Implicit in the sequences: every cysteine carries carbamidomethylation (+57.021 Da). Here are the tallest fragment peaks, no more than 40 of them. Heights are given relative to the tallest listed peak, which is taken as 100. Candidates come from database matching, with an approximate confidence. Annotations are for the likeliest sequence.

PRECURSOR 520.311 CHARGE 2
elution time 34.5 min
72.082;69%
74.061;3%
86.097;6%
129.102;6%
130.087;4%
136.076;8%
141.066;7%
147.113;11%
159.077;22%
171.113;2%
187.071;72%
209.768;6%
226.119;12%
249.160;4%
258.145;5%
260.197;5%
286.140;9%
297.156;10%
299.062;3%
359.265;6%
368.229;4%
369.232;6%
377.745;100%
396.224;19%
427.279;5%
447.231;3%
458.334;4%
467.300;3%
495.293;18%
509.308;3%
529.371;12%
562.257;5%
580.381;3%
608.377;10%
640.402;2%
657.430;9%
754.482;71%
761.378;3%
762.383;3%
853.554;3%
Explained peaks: 147.113 y_1 +K, 260.197 y_2 +L, 359.265 y_3 +V, 458.334 y_4 +V, 529.371 y_5 +A, 657.430 y_6 +Q, 754.482 y_7 +P, 377.745 y_7++, 853.554 y_8 +V, 427.279 y_8++, 187.071 b_2 +GE, 286.140 b_3 +V, 129.102 y_1-H2O, 130.087 y_1-NH3, 640.402 y_6-NH3, 369.232 y_7-NH3++, 159.077 a_2, 258.145 a_3, 171.113 AV internal, 226.119 PQ internal, 297.156 PQA internal, 396.224 VPQA internal, 495.293 PQAVV internal, 608.377 PQAVVL internal, 72.082 imm. V, 86.097 imm. L/I
Best match: GEVPQAVVLK
Conf.: 0.99
Modified residues: none | Elemental formula: C47H82N12O14 | Calculated monoisotopic mass: 1038.6073 Da | Species: Synechocystis sp. | Residues the ladder does not order: G1-E2

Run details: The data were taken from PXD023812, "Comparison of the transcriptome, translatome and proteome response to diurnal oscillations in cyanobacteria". Derived from Synechocystis sp. PCC 6803 substr. GT-I. Enzyme: trypsin. Acquisition details: instrument Q Exactive HF, fragmentation HCD.